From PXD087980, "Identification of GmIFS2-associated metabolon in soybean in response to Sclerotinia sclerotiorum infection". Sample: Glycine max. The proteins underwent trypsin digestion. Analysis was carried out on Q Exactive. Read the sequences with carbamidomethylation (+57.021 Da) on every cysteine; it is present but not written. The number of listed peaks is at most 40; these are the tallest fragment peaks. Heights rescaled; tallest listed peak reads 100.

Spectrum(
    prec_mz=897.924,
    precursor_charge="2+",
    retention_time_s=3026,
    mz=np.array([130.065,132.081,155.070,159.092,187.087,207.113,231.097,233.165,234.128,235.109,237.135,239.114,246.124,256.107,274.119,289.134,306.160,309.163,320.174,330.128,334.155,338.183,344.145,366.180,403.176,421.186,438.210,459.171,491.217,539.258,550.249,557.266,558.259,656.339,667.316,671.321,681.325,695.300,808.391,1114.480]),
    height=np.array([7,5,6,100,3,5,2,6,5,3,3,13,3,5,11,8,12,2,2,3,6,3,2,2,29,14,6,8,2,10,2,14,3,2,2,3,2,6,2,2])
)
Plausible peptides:
1. FSWFIDDVEVHTAQT (0.80)
Assigned peaks: imm(W) = 159.092, a2 = 207.113, y2-NH3 = 231.097, b2 = 235.109, internal VH = 237.135, internal HT = 239.114, internal SW-CO = 246.124, internal SW-H2O = 256.107, internal SW = 274.119, internal WF-CO = 306.160, internal VHT-H2O = 320.174, internal DDV = 330.128, internal WF = 334.155, internal VHT = 338.183, internal IDD = 344.145, internal EVH = 366.180, b3-H2O = 403.176, b3 = 421.186, internal HTAQ = 438.210, internal DDVE = 459.171, internal FIDD = 491.217, y5-H2O = 539.258, b4-H2O = 550.249, y5 = 557.266, y6 = 656.339, y10 = 1114.480